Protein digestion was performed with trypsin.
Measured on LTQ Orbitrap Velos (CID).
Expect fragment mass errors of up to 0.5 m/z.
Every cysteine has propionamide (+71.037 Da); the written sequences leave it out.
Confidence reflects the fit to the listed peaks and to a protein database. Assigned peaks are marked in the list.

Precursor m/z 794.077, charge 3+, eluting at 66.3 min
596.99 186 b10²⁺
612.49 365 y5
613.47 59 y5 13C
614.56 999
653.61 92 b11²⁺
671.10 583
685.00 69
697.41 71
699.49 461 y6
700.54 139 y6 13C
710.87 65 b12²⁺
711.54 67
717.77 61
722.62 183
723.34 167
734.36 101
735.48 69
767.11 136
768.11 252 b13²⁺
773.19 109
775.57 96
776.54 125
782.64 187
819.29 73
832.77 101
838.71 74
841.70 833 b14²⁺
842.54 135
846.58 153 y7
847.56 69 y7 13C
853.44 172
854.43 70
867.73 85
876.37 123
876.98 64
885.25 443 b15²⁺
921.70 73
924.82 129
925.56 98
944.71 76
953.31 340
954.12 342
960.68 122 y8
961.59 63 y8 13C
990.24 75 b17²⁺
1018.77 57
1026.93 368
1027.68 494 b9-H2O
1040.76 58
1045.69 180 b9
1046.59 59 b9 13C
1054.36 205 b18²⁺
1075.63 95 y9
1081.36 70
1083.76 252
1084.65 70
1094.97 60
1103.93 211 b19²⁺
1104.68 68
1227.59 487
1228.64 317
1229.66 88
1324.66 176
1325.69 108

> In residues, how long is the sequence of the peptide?
It contains 20 residues.

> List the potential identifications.
AMVYRPDIVM[+15.9949]LDNFSPLQVR
Estimated confidence: 0.85
Runners-up: AM[+15.9949]VYRPDIVMLDNFSPLQVR [0.10]
Too few site-determining ions to place the modification firmly.